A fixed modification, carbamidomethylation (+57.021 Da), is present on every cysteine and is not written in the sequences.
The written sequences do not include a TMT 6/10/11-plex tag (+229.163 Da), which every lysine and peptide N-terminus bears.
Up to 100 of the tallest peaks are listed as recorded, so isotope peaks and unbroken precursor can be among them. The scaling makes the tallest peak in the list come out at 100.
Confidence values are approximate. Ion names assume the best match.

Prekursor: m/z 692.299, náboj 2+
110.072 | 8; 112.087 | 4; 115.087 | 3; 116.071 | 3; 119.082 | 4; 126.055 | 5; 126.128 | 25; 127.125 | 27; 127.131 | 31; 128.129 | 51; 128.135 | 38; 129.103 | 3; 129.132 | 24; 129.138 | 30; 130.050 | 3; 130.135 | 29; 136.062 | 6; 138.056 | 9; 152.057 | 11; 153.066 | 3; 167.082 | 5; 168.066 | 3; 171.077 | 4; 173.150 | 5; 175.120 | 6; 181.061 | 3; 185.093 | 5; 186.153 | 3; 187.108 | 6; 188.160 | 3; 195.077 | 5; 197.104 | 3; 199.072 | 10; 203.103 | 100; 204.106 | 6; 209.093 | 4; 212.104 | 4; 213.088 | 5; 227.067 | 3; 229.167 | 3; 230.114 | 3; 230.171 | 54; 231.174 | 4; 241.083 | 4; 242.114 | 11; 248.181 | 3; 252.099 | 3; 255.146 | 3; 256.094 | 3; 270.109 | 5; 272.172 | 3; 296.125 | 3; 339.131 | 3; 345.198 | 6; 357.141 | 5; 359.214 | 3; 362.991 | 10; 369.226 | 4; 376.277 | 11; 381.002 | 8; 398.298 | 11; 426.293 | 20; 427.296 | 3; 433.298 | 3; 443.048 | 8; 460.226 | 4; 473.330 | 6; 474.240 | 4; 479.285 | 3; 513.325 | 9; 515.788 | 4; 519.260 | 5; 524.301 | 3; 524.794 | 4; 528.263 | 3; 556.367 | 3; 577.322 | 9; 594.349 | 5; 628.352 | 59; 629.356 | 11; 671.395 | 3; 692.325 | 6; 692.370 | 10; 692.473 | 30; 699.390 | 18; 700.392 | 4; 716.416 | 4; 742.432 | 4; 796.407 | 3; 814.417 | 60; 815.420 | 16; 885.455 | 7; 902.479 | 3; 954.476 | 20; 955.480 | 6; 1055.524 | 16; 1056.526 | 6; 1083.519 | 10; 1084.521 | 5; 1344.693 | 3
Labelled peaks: 203.103 is y2 | 426.293 is b2 | 513.325 is b3 | 628.352 is b4 | 699.390 is b5 | 814.417 is b6 | 885.455 is b7 | 185.093 is y2-H2O | 796.407 is b6-H2O | 954.476 is b8-H3PO4 | 1083.519 is b9-H3PO4 | 398.298 is a2 | 671.395 is a5 | 187.108 is internal VS | 230.171 is tag ion | 126.128 is reporter | 127.125 is reporter | 127.131 is reporter | 128.129 is reporter | 128.135 is reporter | 129.132 is reporter | 129.138 is reporter | 130.135 is reporter | 204.106 is y2 iso1 | 231.174 is tag ion iso1 | 427.296 is b2 iso1 | 629.356 is b4 iso1 | 700.392 is b5 iso1 | 815.420 is b6 iso1 | 955.480 is b8-H3PO4 iso1 | 1084.521 is b9-H3PO4 iso1
ID: PVSDADAS(+79.97)EPS [99%]
Calculated monoisotopic mass: 1382.5806 Da
Intensity explained: 66%
Protein's organism: Mus musculus

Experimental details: Material from Mus musculus was analysed. Recorded for this sample: strain: C57BL/6J; material: pancreatic islets.